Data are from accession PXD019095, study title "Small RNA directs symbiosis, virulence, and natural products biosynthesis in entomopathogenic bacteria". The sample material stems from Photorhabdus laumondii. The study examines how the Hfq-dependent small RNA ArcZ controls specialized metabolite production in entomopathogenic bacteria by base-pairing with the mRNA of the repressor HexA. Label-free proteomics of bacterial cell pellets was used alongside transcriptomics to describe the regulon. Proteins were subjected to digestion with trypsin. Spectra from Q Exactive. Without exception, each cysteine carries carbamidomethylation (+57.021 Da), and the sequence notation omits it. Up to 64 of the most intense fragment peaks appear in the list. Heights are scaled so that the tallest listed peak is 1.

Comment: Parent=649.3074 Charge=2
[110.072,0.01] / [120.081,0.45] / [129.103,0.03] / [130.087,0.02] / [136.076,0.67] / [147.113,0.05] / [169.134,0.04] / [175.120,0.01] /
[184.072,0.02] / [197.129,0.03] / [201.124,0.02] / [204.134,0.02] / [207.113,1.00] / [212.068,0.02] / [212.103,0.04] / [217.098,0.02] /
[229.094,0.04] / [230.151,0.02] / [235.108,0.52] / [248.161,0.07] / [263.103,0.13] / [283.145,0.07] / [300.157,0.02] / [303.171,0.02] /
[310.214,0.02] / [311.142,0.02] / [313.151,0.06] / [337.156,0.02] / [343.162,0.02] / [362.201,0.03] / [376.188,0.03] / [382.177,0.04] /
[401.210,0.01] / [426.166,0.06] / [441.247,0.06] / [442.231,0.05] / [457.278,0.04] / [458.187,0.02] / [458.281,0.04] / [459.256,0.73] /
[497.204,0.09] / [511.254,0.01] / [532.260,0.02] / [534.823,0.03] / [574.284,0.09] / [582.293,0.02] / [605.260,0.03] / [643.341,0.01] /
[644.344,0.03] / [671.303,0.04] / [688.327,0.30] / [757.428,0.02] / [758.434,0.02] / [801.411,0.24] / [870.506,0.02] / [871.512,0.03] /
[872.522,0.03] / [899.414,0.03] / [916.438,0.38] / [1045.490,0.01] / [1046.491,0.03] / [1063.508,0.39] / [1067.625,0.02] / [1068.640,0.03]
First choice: AYFDINDPNTK [secure]
Molecular formula: C58H84N14O20 | Theoretical neutral mass: 1296.5986 Da | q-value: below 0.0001 | Precursor neutral mass: 1296.600 Da
Assigned peaks: 147.113: y1, 248.161: y2, 362.201: y3, 459.256: y4, 574.284: y5, 688.327: y6, 801.411: y7, 401.210: y7^2+, 916.438: y8, 1063.508: y9, 532.260: y9^2+, 235.108: b2, 382.177: b3, 497.204: b4, 129.103: y1-H2O, 130.087: y1-NH3, 230.151: y2-H2O, 441.247: y4-H2O, 442.231: y4-NH3, 671.303: y6-NH3, 899.414: y8-NH3, 1045.490: y9-H2O, 217.098: b2-H2O, 207.113: a2, 212.103: internal-PN, 263.103: internal-FD, 283.145: internal-YF-CO, 311.142: internal-YF, 313.151: internal-PNT, 343.162: internal-DIN, 376.188: internal-FDI, 426.166: internal-YFD, 458.187: internal-DIND, 120.081: imm(F), 136.076: imm(Y)